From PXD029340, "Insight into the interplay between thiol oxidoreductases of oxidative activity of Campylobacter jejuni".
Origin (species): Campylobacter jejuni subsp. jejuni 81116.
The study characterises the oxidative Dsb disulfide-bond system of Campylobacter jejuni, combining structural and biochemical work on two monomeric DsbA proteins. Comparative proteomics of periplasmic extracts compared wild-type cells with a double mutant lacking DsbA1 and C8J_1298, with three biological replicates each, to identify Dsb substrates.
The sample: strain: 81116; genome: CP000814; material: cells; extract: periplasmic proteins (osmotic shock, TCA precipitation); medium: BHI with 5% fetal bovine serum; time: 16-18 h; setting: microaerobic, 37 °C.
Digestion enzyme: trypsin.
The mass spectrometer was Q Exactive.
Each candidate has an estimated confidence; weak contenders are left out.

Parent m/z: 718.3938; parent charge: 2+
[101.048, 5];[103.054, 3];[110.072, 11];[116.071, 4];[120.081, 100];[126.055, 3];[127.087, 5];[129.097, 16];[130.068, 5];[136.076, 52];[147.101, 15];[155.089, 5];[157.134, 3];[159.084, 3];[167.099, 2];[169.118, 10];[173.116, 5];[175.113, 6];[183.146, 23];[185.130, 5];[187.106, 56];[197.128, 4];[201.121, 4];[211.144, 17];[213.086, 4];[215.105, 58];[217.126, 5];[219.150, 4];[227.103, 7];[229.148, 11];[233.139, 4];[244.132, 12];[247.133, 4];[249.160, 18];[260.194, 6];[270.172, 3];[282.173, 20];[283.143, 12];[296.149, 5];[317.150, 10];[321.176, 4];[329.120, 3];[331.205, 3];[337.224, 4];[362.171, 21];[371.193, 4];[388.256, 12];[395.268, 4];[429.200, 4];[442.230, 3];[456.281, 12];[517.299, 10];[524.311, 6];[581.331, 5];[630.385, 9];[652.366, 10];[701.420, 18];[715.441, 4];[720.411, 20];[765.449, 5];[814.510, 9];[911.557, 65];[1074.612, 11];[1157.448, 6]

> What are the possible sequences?
DVFYPLALEGALK, 0.99

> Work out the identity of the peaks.
120.081 is immonium F, 911.557 is y9, 215.105 is b2, 187.106 is a2, 136.076 is immonium Y, 362.171 is b3, 701.420 is y7, 211.144 is internal-PL, 456.281 is y9^2, 388.256 is y4, 1074.612 is y10, 652.366 is y12-NH3^2, 517.299 is y5, 630.385 is y6, 814.510 is y8, 260.194 is y2, 524.311 is internal-PLALE, 185.130 is internal-LA, 581.331 is internal-PLALEG, 395.268 is internal-PLAL, 371.193 is internal-ALEG, 157.134 is internal-LA-CO

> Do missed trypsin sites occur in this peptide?
No missed sites.